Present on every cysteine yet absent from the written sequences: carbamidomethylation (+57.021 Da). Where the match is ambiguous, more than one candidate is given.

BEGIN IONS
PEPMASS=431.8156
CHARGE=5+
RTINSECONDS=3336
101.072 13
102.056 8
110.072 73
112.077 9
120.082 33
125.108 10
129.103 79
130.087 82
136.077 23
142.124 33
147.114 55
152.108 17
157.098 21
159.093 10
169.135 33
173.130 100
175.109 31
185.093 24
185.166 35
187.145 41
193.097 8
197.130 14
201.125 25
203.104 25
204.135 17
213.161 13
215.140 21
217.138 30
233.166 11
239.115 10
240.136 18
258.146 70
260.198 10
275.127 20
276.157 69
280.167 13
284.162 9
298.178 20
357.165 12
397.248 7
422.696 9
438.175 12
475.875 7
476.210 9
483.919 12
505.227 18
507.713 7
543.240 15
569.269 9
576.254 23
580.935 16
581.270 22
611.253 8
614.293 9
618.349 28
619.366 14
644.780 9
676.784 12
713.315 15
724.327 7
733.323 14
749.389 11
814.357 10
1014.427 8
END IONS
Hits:
* LTTVLTTHHHWDHAGGN(deam)EK (0.99)
PTMs: deamidation on N17
Chemical formula: C94H139N29O30
Calculated monoisotopic mass: 2154.0243 Da
Matched intensity: 67%
Cleavages seen: 10 of 18
Neutral mass: 2154.042 Da
Stretches of unproven order: L1-T2, T3-V4, W11-D12, H13-A14, G15-N17
Peak assignments: {"102.056": "immonium E", "110.072": "immonium H", "129.103": "y1-H2O", "130.087": "y1-NH3", "147.114": "y1", "159.093": "immonium W", "173.130": "TV-CO internal", "175.109": "TT-CO internal", "185.093": "TT-H2O internal", "185.166": "VL-CO internal", "187.145": "a2", "197.130": "b2-H2O", "201.125": "TV internal", "203.104": "TT internal", "213.161": "VL internal", "215.140": "b2", "239.115": "TH internal", "258.146": "y2-H2O", "275.127": "HH internal", "276.157": "y2", "298.178": "b3-H2O", "357.165": "y7++", "397.248": "b4-H2O", "475.875": "y12+++", "476.210": "y12+++ isotope", "505.227": "y5", "507.713": "y9++", "543.240": "y14+++", "580.935": "y15+++", "581.270": "y15+++ isotope", "644.780": "y11++", "713.315": "y7", "814.357": "y14++", "1014.427": "y9"}

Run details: Taxonomy: Homo sapiens. Experimental condition: method: Q Exactive, LC-MS/MS. Cleaved with trypsin. Fragmentation type: HCD.